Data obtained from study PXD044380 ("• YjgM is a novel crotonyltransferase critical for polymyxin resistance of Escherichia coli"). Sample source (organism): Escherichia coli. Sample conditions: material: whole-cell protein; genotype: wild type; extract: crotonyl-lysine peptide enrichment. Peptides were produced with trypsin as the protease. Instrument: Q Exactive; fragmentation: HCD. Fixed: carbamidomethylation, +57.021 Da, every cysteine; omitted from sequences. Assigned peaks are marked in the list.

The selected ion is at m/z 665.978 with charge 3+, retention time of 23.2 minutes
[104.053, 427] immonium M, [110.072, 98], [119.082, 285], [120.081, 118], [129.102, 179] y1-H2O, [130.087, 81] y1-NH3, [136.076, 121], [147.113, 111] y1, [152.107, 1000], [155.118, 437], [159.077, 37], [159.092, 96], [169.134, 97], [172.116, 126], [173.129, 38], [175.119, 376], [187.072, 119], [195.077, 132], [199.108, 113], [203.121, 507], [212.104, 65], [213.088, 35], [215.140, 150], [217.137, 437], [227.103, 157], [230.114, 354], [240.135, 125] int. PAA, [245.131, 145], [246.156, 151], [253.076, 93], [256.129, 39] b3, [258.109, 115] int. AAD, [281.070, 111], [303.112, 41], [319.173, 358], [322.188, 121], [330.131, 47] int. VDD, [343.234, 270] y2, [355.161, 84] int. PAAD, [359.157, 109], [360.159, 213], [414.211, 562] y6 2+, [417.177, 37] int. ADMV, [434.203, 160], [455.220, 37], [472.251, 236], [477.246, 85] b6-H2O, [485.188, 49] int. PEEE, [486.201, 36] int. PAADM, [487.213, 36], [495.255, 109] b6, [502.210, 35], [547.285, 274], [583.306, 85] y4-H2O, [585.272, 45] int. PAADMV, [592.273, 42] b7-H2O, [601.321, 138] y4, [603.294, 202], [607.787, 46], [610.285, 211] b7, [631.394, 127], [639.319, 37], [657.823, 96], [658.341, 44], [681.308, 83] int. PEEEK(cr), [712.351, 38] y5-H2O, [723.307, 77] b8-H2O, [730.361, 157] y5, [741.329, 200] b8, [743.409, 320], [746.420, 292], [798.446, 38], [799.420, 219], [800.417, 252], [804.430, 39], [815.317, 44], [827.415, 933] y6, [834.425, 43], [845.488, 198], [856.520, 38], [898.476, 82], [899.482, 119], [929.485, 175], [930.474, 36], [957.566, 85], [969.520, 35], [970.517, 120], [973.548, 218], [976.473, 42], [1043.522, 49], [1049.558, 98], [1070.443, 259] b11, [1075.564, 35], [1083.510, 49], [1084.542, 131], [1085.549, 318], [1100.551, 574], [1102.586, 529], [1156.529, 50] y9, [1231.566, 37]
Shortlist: {"PGTPAADMVDDVPEEEK(cr)K": "90%"}
Modified residues: crotonylation on K17
Calculated monoisotopic mass: 1994.9143 Da
Explained intensity: 28%
Cleavages seen: 11 of 17
Source protein: tRNA-2-methylthio-N(6)-dimethylallyladenosine synthase (miaB, P0AEI3)
Protein positions: 342-359